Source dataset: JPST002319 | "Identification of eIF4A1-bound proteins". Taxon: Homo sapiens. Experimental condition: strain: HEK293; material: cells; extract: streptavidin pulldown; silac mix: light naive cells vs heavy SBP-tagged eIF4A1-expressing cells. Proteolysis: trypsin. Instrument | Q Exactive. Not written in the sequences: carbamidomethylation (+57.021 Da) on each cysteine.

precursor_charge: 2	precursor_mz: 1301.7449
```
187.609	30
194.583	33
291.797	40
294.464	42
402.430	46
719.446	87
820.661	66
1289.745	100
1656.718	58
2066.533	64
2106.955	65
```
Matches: not identified
Measured neutral mass: 2601.475 Da